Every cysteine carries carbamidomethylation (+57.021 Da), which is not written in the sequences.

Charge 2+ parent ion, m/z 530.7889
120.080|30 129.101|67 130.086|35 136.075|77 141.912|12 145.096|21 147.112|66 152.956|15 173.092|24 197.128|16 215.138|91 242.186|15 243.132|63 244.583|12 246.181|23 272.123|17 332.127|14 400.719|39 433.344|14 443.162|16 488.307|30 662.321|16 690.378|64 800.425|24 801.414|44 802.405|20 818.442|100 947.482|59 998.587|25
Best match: IEQAMELVK
Conf.: 99%
Modified residues: none | Bonds covered: 6 of 8 | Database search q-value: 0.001 | Protein: Flocculation protein FLO11 (tsct-2, A0A7R9SUI8) | Stretches of unproven order: A4-M5, E6-L7
Marked peaks: 129.101 -> y1-H2O, 130.086 -> y1-NH3, 147.112 -> y1, 215.138 -> a2, 243.132 -> b2, 246.181 -> y2, 332.127 -> int(AME), 400.719 -> y7-H2O 2+, 488.307 -> y4, 690.378 -> y6, 800.425 -> y7-H2O, 801.414 -> y7-NH3, 818.442 -> y7, 947.482 -> y8

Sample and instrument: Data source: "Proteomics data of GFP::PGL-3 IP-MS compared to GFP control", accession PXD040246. Taxonomy: Caenorhabditis elegans. Experimental condition: material: embryos; treatment: heat stress (26 °C); extract: GFP-Trap immunoprecipitation. For digestion, trypsin was used. MS2 spectra: HCD, acquired on Orbitrap Exploris 480.